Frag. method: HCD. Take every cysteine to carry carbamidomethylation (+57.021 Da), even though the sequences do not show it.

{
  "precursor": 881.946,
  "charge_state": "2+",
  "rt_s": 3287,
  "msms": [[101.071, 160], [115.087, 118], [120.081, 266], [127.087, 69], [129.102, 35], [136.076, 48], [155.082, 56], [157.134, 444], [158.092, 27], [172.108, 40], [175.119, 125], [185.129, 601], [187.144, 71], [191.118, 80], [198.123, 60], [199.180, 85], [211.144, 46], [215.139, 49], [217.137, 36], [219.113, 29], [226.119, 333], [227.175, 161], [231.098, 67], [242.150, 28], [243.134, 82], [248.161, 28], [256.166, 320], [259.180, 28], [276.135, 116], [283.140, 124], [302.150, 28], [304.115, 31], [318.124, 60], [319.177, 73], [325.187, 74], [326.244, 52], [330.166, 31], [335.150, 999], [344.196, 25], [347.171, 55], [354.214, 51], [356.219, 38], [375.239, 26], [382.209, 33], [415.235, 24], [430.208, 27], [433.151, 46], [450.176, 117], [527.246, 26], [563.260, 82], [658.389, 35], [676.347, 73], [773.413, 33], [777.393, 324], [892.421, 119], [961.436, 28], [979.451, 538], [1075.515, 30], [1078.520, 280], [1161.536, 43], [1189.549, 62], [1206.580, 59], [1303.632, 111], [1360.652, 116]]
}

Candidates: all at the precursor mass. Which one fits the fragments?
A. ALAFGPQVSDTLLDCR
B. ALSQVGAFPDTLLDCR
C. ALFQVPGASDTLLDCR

A. The matched b and y ions number 14 for A, 8 for B and 10 for C.

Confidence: high, 99%
Fragment assignments: 175.119 y(1); 335.150 y(2); 450.176 y(3); 563.260 y(4); 676.347 y(5); 777.393 y(6); 892.421 y(7); 979.451 y(8); 1078.520 y(9); 1206.580 y(10); 1303.632 y(11); 1360.652 y(12); 185.129 b(2); 256.166 b(3); 158.092 y(1)-NH3; 318.124 y(2)-NH3; 433.151 y(3)-NH3; 961.436 y(8)-H2O; 1189.549 y(10)-NH3; 157.134 a(2); 127.087 internal-GP-CO; 155.082 internal-GP; 187.144 internal-TL-CO; 191.118 internal-AF-CO; 198.123 internal-PQ-CO; 199.180 internal-LL-CO; 215.139 internal-TL; 219.113 internal-AF; 226.119 internal-PQ; 227.175 internal-LL; 276.135 internal-AFG; 283.140 internal-GPQ; 302.150 internal-FGP; 304.115 internal-SDT; 325.187 internal-PQV; 330.166 internal-DTL; 382.209 internal-GPQV; 430.208 internal-FGPQ; 527.246 internal-PQVSD; 101.071 imm. Q; 120.081 imm. F